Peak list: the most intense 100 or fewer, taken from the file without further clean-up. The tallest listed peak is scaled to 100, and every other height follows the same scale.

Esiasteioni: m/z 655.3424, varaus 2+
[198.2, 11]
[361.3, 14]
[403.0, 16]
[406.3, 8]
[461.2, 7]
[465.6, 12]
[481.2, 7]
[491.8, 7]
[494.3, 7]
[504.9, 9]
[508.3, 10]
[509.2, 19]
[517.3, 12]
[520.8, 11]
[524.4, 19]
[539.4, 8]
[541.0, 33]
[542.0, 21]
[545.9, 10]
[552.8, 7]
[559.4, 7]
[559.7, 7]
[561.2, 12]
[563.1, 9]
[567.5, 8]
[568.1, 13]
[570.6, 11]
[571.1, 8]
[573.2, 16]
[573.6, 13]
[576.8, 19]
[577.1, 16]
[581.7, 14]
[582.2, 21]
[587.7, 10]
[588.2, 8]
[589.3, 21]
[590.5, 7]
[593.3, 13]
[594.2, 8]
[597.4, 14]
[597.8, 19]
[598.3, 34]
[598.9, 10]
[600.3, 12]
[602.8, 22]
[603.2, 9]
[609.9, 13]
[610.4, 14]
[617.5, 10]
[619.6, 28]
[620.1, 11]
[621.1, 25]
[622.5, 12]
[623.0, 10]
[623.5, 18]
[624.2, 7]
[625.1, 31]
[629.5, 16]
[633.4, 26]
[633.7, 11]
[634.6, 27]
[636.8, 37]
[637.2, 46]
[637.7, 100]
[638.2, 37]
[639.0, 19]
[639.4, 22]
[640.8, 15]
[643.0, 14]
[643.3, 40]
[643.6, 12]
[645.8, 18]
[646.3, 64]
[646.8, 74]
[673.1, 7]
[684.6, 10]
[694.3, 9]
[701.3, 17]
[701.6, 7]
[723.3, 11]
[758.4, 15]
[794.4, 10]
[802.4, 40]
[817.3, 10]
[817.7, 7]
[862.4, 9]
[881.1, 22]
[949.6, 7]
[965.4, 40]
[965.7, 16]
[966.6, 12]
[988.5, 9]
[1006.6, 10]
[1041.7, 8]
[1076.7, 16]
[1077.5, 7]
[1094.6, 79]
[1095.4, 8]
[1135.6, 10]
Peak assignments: 198.2 b2-H2O, 508.3 b4, 573.2 y5, 646.8 precursor-H2O 2+, 701.3 y6, 794.4 b7, 802.4 y7, 965.4 y8, 988.5 b9-H2O, 1006.6 b9, 1094.6 y9, 1135.6 b10
Best candidate: SKEYTQGLVER
Confidence in the match: 99%
PTMs: none; Formula: C56H92N16O20; Monoisotopic mass: 1308.6674 Da; Mass error: +2.2 ppm; Share of listed intensity explained: 19%; Bond coverage: 8 of 10; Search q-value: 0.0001; Measured neutral mass: 1308.670 Da

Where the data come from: Sampled organism(s): Arabidopsis thaliana. The sample: strain: Col-0; material: seedlings; time: 12 days growth; extract: Strep-Tactin affinity purification of TST-AGO1 complexes. The digest was prepared with trypsin. Fragmentation: CID; instrument: Orbitrap Fusion. Low-resolution MS/MS; allow 0.5 m/z on fragment masses.